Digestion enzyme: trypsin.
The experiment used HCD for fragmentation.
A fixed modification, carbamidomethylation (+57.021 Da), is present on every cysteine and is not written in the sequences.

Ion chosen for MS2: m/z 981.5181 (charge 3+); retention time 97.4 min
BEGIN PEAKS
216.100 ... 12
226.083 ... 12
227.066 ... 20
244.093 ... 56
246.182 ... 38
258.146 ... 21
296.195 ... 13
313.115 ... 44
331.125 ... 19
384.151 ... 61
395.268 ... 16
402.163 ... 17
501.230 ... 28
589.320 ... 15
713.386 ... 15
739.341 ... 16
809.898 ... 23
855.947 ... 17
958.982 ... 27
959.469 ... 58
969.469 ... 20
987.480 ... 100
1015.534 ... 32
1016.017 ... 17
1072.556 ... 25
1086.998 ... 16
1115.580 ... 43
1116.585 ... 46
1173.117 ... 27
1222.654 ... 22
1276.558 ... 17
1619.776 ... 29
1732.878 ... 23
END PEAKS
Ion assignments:
ion	m/z
y2	246.182
y5	589.320
y8	987.480
y9	1115.580
y14++	809.898
y17++	958.982
b2	244.093
b3	331.125
b4	402.163
b5	501.230
b7	713.386
y8-H2O	969.469
b2-H2O	226.083
b2-NH3	227.066
b3-H2O	313.115
b4-H2O	384.151
a2	216.100
int SAV	258.146
y9 iso1	1116.585
ID: DQSAVVLSLLGQLGNNAFKPWDVEDVK, probability 0.90
PTMs: none
Molecular formula: C132H208N34O42
Calculated mass: 2941.5185 Da
Share of listed intensity explained: 65%
Bond coverage: 11 of 26
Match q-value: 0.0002
Observed mass: 2941.532 Da